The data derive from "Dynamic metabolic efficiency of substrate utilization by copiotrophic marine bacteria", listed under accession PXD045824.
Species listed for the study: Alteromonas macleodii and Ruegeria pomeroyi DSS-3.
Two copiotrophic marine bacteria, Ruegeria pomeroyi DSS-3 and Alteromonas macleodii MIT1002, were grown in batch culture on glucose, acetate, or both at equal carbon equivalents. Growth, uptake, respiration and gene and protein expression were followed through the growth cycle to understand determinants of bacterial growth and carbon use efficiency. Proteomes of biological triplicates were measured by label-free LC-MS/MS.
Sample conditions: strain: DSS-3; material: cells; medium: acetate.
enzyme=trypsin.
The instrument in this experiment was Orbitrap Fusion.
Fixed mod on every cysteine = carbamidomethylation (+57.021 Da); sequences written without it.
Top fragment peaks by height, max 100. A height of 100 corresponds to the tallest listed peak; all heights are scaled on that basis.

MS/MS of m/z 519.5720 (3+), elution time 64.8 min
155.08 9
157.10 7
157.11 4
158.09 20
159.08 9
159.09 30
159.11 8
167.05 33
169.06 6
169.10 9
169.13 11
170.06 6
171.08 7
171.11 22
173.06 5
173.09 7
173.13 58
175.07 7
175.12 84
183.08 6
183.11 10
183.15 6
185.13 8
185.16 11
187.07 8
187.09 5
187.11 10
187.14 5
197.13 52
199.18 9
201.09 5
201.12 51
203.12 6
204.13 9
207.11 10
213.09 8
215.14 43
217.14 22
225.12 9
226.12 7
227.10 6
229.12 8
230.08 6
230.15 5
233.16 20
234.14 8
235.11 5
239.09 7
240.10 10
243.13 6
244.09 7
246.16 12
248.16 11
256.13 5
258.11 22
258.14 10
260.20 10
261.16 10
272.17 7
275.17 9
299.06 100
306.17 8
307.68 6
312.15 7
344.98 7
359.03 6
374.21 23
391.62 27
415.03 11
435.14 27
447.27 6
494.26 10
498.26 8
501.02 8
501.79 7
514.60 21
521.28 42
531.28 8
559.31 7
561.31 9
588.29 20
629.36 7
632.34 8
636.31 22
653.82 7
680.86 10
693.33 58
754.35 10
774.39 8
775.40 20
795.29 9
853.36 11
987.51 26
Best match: EISSVSTCGDFQAR (very high, 99%)
Formula: C63H101N19O25S | Calculated monoisotopic mass: 1555.6937 Da | Precursor error: +0.3 ppm | Explained intensity: 25% | Cleavages seen: 8 of 13 | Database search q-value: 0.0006 | Protein: Serine--tRNA ligase (serS, Q5LR07) | Position in protein: 349-362 | Organism: Ruegeria pomeroyi | Residues whose order the peaks leave open: E1-I2, S3-T7
Ion assignments: 157.11 [y1-H2O], 158.09 [y1-NH3], 175.12 [y1], 215.14 [a2], 225.12 [b2-H2O], 243.13 [b2], 246.16 [y2], 312.15 [b3-H2O], 374.21 [y3], 498.26 [b5-H2O], 521.28 [y4], 636.31 [y5], 693.33 [y6], 853.36 [y7]